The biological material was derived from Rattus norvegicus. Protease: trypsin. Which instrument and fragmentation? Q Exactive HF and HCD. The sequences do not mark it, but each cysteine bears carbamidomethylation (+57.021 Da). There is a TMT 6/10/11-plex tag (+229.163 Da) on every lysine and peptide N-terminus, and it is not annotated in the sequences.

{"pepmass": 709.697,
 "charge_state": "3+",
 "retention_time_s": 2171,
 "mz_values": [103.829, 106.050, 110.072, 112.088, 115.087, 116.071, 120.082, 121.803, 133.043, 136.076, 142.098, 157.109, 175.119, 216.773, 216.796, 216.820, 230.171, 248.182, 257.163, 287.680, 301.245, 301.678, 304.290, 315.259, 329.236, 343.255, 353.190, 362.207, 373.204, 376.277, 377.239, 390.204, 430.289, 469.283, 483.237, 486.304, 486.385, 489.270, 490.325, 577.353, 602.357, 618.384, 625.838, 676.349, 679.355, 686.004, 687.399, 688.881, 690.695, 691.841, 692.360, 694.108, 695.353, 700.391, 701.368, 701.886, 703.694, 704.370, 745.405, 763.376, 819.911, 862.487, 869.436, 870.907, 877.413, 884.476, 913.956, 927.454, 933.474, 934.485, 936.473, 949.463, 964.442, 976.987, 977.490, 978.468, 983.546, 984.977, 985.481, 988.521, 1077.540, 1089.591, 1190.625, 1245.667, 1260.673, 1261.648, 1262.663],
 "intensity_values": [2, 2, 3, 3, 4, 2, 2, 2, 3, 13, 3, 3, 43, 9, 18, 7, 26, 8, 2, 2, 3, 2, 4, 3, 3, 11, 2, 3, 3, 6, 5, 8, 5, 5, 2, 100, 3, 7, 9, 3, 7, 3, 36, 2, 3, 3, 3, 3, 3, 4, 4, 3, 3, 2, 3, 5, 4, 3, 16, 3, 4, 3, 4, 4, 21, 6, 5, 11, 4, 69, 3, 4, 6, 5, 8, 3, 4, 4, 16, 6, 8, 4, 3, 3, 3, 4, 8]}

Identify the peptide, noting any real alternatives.
CVICDSYVRPCTLVR (confidence 0.99)

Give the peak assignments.
mz,ion
175.119,y(1)
745.405,y(6)
373.204,y(6)++
625.838,y(10)++
763.376,y(12)++
819.911,y(13)++
869.436,y(14)++
390.204,b(1)
489.270,b(2)
602.357,b(3)
877.413,b(5)
964.442,b(6)
691.841,b(9)++
870.907,b(12)++
927.454,b(13)++
976.987,b(14)++
157.109,y(1)-H2O
257.163,y(2)-NH3
884.476,y(7)-NH3
983.546,y(8)-NH3
362.207,a(1)
703.694,prec-H2O+++
112.088,immonium R-NH3
133.043,immonium C(cam)
136.076,immonium Y
230.171,cleaved tag
977.490,b(14)++ isotope
Apparently also in the isolation window: LFQSNDPTLR/2 at m/z 710.40, with y(4) 486.304, b(2) 490.325, b(3) 618.384, b(6) 934.485, y(9) 1077.540, b(9) 1245.667